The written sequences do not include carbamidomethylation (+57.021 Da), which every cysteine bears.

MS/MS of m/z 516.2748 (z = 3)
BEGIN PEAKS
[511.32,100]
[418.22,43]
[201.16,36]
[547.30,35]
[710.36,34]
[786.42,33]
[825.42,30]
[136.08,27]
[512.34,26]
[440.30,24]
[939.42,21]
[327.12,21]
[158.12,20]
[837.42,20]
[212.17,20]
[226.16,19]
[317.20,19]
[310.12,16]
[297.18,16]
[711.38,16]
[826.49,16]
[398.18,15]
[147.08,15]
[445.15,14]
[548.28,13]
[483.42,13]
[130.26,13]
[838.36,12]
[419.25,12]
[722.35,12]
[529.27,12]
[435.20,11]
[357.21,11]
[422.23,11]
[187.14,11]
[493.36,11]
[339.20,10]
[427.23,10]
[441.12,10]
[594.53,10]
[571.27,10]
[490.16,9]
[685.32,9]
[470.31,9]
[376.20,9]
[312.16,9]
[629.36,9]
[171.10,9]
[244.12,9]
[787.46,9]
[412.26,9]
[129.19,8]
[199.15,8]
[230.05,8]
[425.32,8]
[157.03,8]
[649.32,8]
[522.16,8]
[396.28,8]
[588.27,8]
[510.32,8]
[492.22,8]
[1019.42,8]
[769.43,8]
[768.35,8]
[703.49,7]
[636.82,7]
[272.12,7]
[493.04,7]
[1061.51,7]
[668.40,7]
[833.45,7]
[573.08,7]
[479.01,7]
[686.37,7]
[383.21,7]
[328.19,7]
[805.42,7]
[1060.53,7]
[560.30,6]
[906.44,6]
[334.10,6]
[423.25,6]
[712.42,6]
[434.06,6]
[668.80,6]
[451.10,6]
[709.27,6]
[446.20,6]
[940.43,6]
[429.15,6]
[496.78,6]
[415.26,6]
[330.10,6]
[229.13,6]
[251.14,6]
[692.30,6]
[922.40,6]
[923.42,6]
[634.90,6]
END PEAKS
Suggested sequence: KPTIAPNDYETGIK - confident
Chemical formula: C69H111N17O23
Mass error: -0.8 ppm
Backbone bonds with an ion: 11 of 13
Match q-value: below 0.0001
Species: Trichodesmium erythraeum
Observed mass: 1545.803 Da
Order not fixed by the main ion series: K1-P2, G12-I13
Peak labels: 147.08 [y1]; 317.20 [y3]; 418.22 [y4]; 547.30 [y5]; 710.36 [y6]; 825.42 [y7]; 939.42 [y8]; 470.31 [y8++]; 226.16 [b2]; 327.12 [b3]; 440.30 [b4]; 511.32 [b5]; 722.35 [b7]; 837.42 [b8]; 529.27 [y5-H2O]; 922.40 [y8-NH3]; 1019.42 [y9-NH3]; 310.12 [b3-NH3]; 422.23 [b4-H2O]; 412.26 [a4]; 136.08 [Imm-Y]; 441.12 [b4 13C]; 512.34 [b5 13C]; 548.28 [y5 13C]; 711.38 [y6 13C]; 826.49 [y7 13C]; 838.36 [b8 13C]; 940.43 [y8 13C]

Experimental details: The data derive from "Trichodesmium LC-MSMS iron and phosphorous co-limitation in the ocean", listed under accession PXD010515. Sample organism: Trichodesmium erythraeum IMS101. Conditions of this sample: strain: IMS101. Digest: trypsin. Data were collected on Orbitrap Fusion. The fragment scans are low resolution (about ±0.5 m/z).